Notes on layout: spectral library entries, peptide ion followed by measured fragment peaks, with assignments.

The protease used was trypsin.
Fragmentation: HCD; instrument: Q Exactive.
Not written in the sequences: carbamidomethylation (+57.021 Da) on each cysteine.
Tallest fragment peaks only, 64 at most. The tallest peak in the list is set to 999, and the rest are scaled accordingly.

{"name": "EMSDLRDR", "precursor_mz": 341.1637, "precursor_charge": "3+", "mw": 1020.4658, "x": [72.082,74.061,84.045,84.081,86.061,86.097,88.040,102.056,104.053,110.072,112.087,120.081,129.102,130.086,132.066,141.066,143.118,147.113,157.134,167.082,167.093,169.061,171.113,173.128,175.119,177.103,181.061,185.092,199.072,203.066,206.127,215.085,227.066,246.157,248.635,255.661,261.637,261.973,269.148,272.173,274.187,280.169,292.139,317.675,337.682,343.209,352.186,361.190,366.182,372.192,381.199,411.247,425.217,436.073,446.242,446.718,496.263,510.315,513.312,522.269,537.289,551.100,584.345,634.341], "RelativeIntensity": [127,36,506,181,67,713,41,102,78,35,56,220,133,263,79,57,304,321,87,655,35,74,103,37,227,47,65,78,52,35,89,89,72,105,176,125,107,519,618,78,40,999,57,419,144,132,67,421,37,55,836,122,37,93,69,178,123,168,38,110,90,40,37,48], "annotation": ["","","immonium E-H2O","","","immonium L/I","immonium D","a(1)","immonium M","","immonium R-NH3","","","","","","","","","","","","","","y(1)","","","","","","","","","","","","","","","","","y(4)^2+","","","y(5)^2+","","","","","y(6)-H2O^2+","y(6)^2+","","","","y(3)","y(7)^2+","","","","","","","",""]}
Reliability: 0.99